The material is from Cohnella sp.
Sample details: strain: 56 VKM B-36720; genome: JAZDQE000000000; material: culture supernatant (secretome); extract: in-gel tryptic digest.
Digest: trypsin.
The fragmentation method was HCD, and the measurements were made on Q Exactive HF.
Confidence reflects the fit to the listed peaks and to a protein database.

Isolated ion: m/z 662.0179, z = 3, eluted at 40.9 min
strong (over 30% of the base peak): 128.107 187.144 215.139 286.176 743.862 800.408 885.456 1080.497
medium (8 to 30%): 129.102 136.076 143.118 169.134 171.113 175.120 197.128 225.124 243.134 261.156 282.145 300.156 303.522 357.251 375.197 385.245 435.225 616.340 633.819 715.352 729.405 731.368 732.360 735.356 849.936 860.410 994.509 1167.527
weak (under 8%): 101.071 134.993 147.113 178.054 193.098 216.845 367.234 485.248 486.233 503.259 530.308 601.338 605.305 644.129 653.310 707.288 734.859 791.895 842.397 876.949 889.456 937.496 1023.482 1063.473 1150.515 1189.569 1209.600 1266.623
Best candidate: TIAVIGYGSQGHAQAQNLR [high]
Formula: C85H138N28O27; Mass error: +1.6 ppm; Bonds covered: 14 of 18; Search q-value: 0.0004; Observed mass: 1983.032 Da; Residues whose order the peaks leave open: T1-I2, S9-Q10, H12-A13, N17-L18
Annotation: 175.120 is y1, 530.308 is y4, 601.338 is y5, 729.405 is y6, 937.496 is y8, 994.509 is y9, 1209.600 is y11, 605.305 is y11(2+), 1266.623 is y12, 633.819 is y12(2+), 715.352 is y13(2+), 743.862 is y14(2+), 800.408 is y15(2+), 849.936 is y16(2+), 885.456 is y17(2+), 215.139 is b2, 286.176 is b3, 385.245 is b4, 791.895 is b16(2+), 734.859 is y14-H2O(2+), 735.356 is y14-NH3(2+), 876.949 is y17-NH3(2+), 197.128 is b2-H2O, 367.234 is b4-H2O, 187.144 is a2, 357.251 is a4, 143.118 is int. AV-CO, 171.113 is int. AV, 101.071 is immonium Q, 136.076 is immonium Y